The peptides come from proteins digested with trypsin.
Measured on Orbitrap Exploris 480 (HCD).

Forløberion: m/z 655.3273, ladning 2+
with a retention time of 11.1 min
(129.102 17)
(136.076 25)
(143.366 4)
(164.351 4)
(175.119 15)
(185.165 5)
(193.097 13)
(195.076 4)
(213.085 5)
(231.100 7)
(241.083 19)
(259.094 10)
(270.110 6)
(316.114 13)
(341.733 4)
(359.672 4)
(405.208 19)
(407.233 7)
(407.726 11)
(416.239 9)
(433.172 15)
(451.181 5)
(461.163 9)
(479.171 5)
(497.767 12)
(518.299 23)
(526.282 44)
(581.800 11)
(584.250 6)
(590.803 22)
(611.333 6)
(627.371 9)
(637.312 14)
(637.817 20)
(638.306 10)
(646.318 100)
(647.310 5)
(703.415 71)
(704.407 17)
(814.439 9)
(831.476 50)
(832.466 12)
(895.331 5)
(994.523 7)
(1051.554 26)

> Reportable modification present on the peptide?
None to report.

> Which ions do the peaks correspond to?
y(1): 175.119
y(3): 405.208
y(4): 518.299
y(6): 703.415
y(7): 831.476
y(7)^2+: 416.239
y(8): 994.523
y(8)^2+: 497.767
y(9): 1051.554
y(9)^2+: 526.282
y(10)^2+: 590.803
b(2): 259.094
b(3): 316.114
b(4): 479.171
y(7)-NH3: 814.439
y(7)-H2O^2+: 407.233
y(7)-NH3^2+: 407.726
y(10)-H2O^2+: 581.800
b(2)-H2O: 241.083
b(4)-H2O: 461.163
a(2): 231.100
a(4): 451.181
precursor-H2O^2+: 646.318
imm Y: 136.076

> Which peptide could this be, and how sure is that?
EEGYQGKITER, probability 0.99

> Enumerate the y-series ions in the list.
y1, y3, y4, y6, y7, y8, y9 and y10.

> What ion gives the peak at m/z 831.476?
m/z 831.476 is labelled y(7), which refers to the last 7 residues (QGKITER), charge 1+.